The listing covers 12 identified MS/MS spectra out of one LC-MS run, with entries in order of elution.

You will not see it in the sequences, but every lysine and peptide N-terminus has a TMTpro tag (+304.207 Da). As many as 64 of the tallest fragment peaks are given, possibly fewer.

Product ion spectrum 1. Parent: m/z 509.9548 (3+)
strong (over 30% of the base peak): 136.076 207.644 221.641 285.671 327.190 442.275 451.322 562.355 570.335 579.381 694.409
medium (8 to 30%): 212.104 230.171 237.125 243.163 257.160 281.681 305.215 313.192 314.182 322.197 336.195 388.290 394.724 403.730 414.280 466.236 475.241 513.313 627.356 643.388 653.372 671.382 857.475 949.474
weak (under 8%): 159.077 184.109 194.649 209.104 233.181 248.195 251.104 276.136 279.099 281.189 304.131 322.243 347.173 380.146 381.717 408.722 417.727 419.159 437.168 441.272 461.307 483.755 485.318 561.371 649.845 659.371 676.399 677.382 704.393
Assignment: HAGTYDQK
Conf.: near certain
PTMs: only the fixed ones
Matched intensity: 79%
Bond coverage: 7 of 7
From protein: Tubulin polymerization-promoting protein (Tppp, Q7TQD2)
Position in protein: 206-213
Residues the ladder does not order: none
Explained peaks: y1 +K 451.322, y2 +Q 579.381, y3 +D 694.409, y4 +Y 857.475, b1 +H 442.275, b1²⁺ 221.641, b2 +A 513.313, b2²⁺ 257.160, b3 +G 570.335, b3²⁺ 285.671, b4 +T 671.382, b4²⁺ 336.195, b5²⁺ +Y 417.727, b6 +D 949.474, b6²⁺ 475.241, y2-H2O 561.371, y2-NH3 562.355, y2-NH3²⁺ 281.681, y3-H2O 676.399, y3-NH3 677.382, b4-H2O 653.372, b4-H2O²⁺ 327.190, b5-H2O²⁺ 408.722, b6-H2O²⁺ 466.236, a1 414.280, a2 485.318, a4 643.388, GT internal 159.077, YD-CO internal 251.104, YD internal 279.099, TYD internal 380.146, GTYD internal 437.168, immonium Y 136.076, cleaved tag 305.215

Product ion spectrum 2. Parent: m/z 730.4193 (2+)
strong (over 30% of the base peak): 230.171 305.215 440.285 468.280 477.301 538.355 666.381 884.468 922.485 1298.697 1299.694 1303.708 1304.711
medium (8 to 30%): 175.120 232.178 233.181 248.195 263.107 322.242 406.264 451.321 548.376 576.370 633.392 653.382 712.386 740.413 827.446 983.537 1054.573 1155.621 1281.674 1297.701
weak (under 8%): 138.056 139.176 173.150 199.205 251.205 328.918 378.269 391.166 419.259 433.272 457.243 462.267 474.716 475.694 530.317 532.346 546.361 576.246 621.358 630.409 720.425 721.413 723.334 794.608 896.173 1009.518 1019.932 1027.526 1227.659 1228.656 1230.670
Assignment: TAVGSSDSK
Conf.: near certain
PTMs: only the fixed ones
Matched intensity: 34%
Bond coverage: 8 of 8
From protein: Rho guanine nucleotide exchange factor 11 (Arhgef11, Q68FM7)
Position in protein: 1041-1049
Residues the ladder does not order: none
Explained peaks: y1 +K 451.321, y2 +S 538.355, y3 +D 653.382, y4 +S 740.413, y5 +S 827.446, y6 +G 884.468, y7 +V 983.537, y8 +A 1054.573, b1 +T 406.264, b2 +A 477.301, b3 +V 576.370, b4 +G 633.392, b5 +S 720.425, b7 +SD 922.485, b8 +S 1009.518, a1 378.269, a3 548.376, precursor-H2O²⁺ 721.413, cleaved tag 305.215

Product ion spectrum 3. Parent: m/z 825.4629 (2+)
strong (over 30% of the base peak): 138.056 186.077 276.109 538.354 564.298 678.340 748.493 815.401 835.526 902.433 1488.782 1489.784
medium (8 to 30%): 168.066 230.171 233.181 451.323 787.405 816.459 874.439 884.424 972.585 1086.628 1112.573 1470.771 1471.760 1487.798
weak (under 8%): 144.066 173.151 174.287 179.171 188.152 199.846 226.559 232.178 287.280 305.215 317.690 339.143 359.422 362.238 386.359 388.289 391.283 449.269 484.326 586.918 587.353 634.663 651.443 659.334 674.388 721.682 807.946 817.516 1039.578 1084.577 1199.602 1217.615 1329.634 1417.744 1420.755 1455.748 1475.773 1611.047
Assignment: GSDNHSPISK
Conf.: near certain
PTMs: only the fixed ones
Matched intensity: 52%
Bond coverage: 9 of 9
From protein: Contactin-1 (Cntn1, P12960)
Position in protein: 629-638
Residues the ladder does not order: none
Explained peaks: y1 +K 451.323, y2 +S 538.354, y3 +I 651.443, y4 +P 748.493, y5 +S 835.526, y6 +H 972.585, y7 +N 1086.628, b1 +G 362.238, b2 +S 449.269, b3 +D 564.298, b4 +N 678.340, b5 +H 815.401, b6 +S 902.433, b8 +PI 1112.573, b9 +S 1199.602, y5-H2O 817.516, b6-H2O 884.424, a5 787.405, a6 874.439, a8 1084.577, precursor-H2O²⁺ 816.459, NHS internal 339.143, cleaved tag 305.215

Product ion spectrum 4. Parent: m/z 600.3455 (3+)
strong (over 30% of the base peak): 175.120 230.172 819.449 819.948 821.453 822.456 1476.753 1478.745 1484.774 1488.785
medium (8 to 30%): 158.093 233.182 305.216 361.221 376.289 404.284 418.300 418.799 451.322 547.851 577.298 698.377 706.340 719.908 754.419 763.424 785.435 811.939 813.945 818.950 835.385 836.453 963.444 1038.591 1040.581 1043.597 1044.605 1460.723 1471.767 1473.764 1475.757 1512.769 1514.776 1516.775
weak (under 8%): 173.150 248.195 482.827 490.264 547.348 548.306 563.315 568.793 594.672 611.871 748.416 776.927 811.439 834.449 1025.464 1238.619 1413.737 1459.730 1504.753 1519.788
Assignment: VKQEESESVR
Conf.: near certain
PTMs: only the fixed ones
Matched intensity: 27%
Bond coverage: 9 of 9
From protein: Platelet-activating factor acetylhydrolase (Pla2g7, Q60963)
Position in protein: 208-217
Residues the ladder does not order: none
Explained peaks: y1 +R 175.120, y3 +SV 361.221, y4 +E 490.264, y5 +S 577.298, y6 +E 706.340, y7 +E 835.385, y8 +Q 963.444, y9²⁺ +K 698.377, b1 +V 404.284, b2²⁺ +K 418.799, b3²⁺ +Q 482.827, b4²⁺ +E 547.348, b5²⁺ +E 611.871, b7²⁺ +SE 719.908, b8²⁺ +S 763.424, y1-NH3 158.093, b8-H2O²⁺ 754.419, a1 376.289, precursor-NH3³⁺ 594.672, cleaved tag 305.216

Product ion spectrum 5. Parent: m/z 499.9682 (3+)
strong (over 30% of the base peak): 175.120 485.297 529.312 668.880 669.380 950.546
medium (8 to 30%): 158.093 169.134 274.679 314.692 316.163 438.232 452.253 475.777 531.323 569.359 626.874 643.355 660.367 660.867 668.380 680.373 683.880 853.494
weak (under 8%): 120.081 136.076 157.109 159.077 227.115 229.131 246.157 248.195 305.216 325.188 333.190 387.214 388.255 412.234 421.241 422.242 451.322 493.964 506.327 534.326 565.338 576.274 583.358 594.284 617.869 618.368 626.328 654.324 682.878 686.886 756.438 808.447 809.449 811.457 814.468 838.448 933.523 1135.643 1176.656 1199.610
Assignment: SRPPLNPVSAR
Conf.: near certain
PTMs: only the fixed ones
Matched intensity: 52%
Bond coverage: 8 of 10
From protein: Protein spire homolog 1 (Spire1, Q52KF3)
Position in protein: 189-199
Residues the ladder does not order: S1-R2, P7-V8
Explained peaks: y1 +R 175.120, y2 +A 246.157, y3 +S 333.190, y5 +PV 529.312, y6 +N 643.355, y7 +L 756.438, y8 +P 853.494, y9 +P 950.546, y9²⁺ 475.777, b2²⁺ +SR 274.679, b6²⁺ 485.297, b8²⁺ +PV 583.358, b9²⁺ +S 626.874, y1-H2O 157.109, y1-NH3 158.093, y2-NH3 229.131, y3-NH3 316.163, y6-NH3 626.328, y9-NH3 933.523, b2-NH3 531.323, b3-NH3²⁺ 314.692, b9-H2O²⁺ 617.869, precursor-H2O³⁺ 493.964, SA internal 159.077, PLN internal 325.188, PPLN internal 422.242, PPLNPV internal 618.368, cleaved tag 305.216

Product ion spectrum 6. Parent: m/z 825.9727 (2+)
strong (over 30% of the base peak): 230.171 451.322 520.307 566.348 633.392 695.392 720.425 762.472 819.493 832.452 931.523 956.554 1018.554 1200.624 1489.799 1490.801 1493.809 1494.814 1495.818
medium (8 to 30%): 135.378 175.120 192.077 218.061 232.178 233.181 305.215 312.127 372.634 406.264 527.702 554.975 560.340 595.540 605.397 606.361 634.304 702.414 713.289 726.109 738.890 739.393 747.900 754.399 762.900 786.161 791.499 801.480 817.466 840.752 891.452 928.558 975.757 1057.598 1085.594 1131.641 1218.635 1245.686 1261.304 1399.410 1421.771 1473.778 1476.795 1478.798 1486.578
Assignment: TNLSVHEDK
Conf.: near certain
PTMs: only the fixed ones
Matched intensity: 50%
Bond coverage: 8 of 8
Residues the ladder does not order: none
Explained peaks: y1 +K 451.322, y2 +D 566.348, y3 +E 695.392, y4 +H 832.452, y5 +V 931.523, y6 +S 1018.554, y7 +L 1131.641, y8 +N 1245.686, b1 +T 406.264, b2 +N 520.307, b3 +L 633.392, b4 +S 720.425, b5 +V 819.493, b6 +H 956.554, b7 +E 1085.594, b8 +D 1200.624, b4-H2O 702.414, b5-H2O 801.480, a3 605.397, a5 791.499, a6 928.558, a7 1057.598, precursor-NH3²⁺ 817.466, cleaved tag 305.215

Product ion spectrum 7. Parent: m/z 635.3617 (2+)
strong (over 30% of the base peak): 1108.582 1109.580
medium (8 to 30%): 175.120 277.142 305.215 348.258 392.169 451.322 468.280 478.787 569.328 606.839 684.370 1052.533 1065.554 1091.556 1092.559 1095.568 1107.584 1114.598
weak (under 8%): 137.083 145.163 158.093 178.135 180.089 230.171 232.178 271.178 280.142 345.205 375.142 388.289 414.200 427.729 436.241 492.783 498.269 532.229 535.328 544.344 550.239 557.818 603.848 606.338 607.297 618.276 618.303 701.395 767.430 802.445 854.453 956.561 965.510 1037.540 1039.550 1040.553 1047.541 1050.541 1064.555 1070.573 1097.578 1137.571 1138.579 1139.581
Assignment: YTPTSQLR
Conf.: very likely
PTMs: only the fixed ones
Matched intensity: 17%
Bond coverage: 5 of 7
From protein: Neuron navigator 2 (Nav2, V9GXT3)
Position in protein: 1434-1441
Residues the ladder does not order: P3-T4, Q6-L7
Explained peaks: y1 +R 175.120, y6 701.395, y7 +T 802.445, b1 +Y 468.280, b2 +T 569.328, b4 +PT 767.430, b5 +S 854.453, y1-NH3 158.093, y2-NH3 271.178, y6-NH3 684.370, cleaved tag 305.215

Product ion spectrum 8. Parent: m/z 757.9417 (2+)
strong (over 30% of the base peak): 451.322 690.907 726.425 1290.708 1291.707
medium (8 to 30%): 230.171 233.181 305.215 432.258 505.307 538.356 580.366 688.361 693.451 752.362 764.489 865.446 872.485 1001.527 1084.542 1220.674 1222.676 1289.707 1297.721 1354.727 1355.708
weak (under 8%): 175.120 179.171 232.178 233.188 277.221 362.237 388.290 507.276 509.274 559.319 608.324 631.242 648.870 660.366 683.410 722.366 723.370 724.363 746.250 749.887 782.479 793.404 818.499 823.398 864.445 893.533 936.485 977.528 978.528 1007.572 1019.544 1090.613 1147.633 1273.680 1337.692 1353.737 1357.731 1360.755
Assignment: SDTNAAISK
Conf.: very likely
PTMs: only the fixed ones
Matched intensity: 12%
Bond coverage: 7 of 8
From protein: A-kinase anchor protein 9 (Akap9, Q70FJ1)
Position in protein: 456-464
Residues the ladder does not order: S1-D2
Explained peaks: y1 +K 451.322, y2 +S 538.356, b2 +SD 507.276, b3 +T 608.324, b4 +N 722.366, b5 +A 793.404, b6 +A 864.445, b7 +I 977.528, cleaved tag 305.215, b7 13C 978.528
Apparently also in the isolation window: GM[+15.9949]NEALEK [z=2] - b2 509.274, y2 580.366, y3 693.451, b4 752.362, y4 764.489, b5 823.398, y5 893.533, b6 936.485, y6 1007.572

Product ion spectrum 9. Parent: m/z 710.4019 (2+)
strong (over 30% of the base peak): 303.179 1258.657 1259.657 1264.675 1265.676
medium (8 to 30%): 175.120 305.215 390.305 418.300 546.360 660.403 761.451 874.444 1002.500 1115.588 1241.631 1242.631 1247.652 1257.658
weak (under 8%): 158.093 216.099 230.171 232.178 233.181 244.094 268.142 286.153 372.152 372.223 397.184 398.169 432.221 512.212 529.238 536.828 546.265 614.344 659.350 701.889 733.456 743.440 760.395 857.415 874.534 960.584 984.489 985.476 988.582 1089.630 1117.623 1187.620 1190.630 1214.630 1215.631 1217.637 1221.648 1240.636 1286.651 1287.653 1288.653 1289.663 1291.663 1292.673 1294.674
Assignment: LQNTLNEQR
Conf.: near certain
PTMs: only the fixed ones
Matched intensity: 38%
Bond coverage: 8 of 8
From protein: Nuclear mitotic apparatus protein 1 (Numa1, E9Q7G0)
Position in protein: 1021-1029
Residues the ladder does not order: none
Explained peaks: y1 +R 175.120, y2 +Q 303.179, y3 +E 432.221, y4 +N 546.265, y5 +L 659.350, y6 +T 760.395, y7 +N 874.444, y8 +Q 1002.500, b1 +L 418.300, b2 +Q 546.360, b3 +N 660.403, b4 +T 761.451, b5 +L 874.534, b6 +N 988.582, b7 +E 1117.623, y1-NH3 158.093, y2-NH3 286.153, y4-NH3 529.238, y7-NH3 857.415, y8-H2O 984.489, y8-NH3 985.476, b4-H2O 743.440, a1 390.305, a4 733.456, a6 960.584, a7 1089.630, precursor-NH3²⁺ 701.889, NEQ internal 372.152, cleaved tag 305.215

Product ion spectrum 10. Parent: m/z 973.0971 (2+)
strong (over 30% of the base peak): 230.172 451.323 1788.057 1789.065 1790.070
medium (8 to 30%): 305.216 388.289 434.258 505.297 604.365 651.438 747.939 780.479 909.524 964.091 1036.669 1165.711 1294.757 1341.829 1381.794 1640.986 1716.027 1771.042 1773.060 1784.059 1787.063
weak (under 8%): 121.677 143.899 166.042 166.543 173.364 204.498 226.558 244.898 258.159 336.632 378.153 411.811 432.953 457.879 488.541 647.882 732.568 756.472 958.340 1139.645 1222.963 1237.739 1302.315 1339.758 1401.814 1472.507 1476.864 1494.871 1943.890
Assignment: EAVKEESIK
Conf.: near certain
PTMs: only the fixed ones
Matched intensity: 33%
Bond coverage: 8 of 8
Residues the ladder does not order: none
Explained peaks: y1 +K 451.323, y3 +SI 651.438, y4 +E 780.479, y5 +E 909.524, y6 +K 1341.829, y8²⁺ +AV 756.472, b1 +E 434.258, b2 +A 505.297, b3 +V 604.365, b4 +K 1036.669, b5 +E 1165.711, b6 +E 1294.757, b6²⁺ 647.882, b7 +S 1381.794, b8 +I 1494.871, b8²⁺ 747.939, b8-H2O 1476.864, precursor-H2O²⁺ 964.091, cleaved tag 305.216

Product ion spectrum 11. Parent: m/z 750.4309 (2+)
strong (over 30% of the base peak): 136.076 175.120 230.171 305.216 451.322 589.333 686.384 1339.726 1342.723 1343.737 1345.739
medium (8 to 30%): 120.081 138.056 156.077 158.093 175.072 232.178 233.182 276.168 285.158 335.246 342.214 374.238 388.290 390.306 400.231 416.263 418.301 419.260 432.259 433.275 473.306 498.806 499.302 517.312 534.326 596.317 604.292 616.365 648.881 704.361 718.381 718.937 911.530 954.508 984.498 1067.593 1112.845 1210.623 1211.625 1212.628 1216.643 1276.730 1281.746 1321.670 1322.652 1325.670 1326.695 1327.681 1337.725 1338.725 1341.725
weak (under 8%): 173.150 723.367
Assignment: QLHIDALETR
Conf.: near certain
PTMs: only the fixed ones
Matched intensity: 20%
Bond coverage: 6 of 9
From protein: Sorting nexin-16 (Snx16, Q8C080)
Position in protein: 262-271
Residues the ladder does not order: H3-I4, A6-E8
Explained peaks: y1 +R 175.120, y2 +T 276.168, y5 +ALE 589.333, y6 +D 704.361, y8 +HI 954.508, y9 +L 1067.593, b1 +Q 433.275, b5 911.530, y1-NH3 158.093, cleaved tag 305.216

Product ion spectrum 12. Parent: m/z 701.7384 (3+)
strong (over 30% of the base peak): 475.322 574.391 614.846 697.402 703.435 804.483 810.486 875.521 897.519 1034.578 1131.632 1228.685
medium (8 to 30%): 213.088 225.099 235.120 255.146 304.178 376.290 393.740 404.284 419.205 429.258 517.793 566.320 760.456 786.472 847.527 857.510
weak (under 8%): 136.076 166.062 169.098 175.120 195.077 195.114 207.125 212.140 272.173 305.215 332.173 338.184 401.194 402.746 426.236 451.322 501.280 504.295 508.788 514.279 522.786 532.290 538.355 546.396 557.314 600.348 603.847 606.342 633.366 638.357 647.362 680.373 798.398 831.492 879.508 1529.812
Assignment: VAVETAPPHSLPVTGAPR
Conf.: near certain
PTMs: only the fixed ones
Matched intensity: 87%
Bond coverage: 15 of 17
From protein: Ras-associating and dilute domain-containing protein (Radil, Q69Z89)
Position in protein: 881-898
Residues the ladder does not order: T14-A16
Explained peaks: y1 +R 175.120, y2 +P 272.173, y5 +TGA 501.280, y6 +V 600.348, y7 +P 697.402, y8 +L 810.486, y9 +S 897.519, y10 +H 1034.578, y10²⁺ 517.793, y11 +P 1131.632, y11²⁺ 566.320, y12 +P 1228.685, y12²⁺ 614.846, y15 +ETA 1529.812, b1 +V 404.284, b2 +A 475.322, b3 +V 574.391, b4 +E 703.435, b5 +T 804.483, b6 +A 875.521, b9²⁺ +PPH 603.847, b10²⁺ +S 647.362, y2-NH3 255.146, y7-NH3 680.373, y9-H2O 879.508, y10-H2O²⁺ 508.788, y11-H2O²⁺ 557.314, b5-H2O 786.472, b6-H2O 857.510, b10-H2O²⁺ 638.357, a1 376.290, a3 546.396, a6 847.527, AP internal 169.098, PP internal 195.114, PH-CO internal 207.125, HS internal 225.099, PH internal 235.120, PPH internal 332.173, HSL internal 338.184, PPHS internal 419.205, PVTGA internal 426.236, PPHSL internal 532.290, cleaved tag 305.215

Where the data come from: The sample originates from Mus musculus. Sample details: run type: fraction series; material: hippocampus; fraction: 40. The digesting enzyme was trypsin. Mass spectrometer: Orbitrap Exploris 480. Fragmentation method: HCD.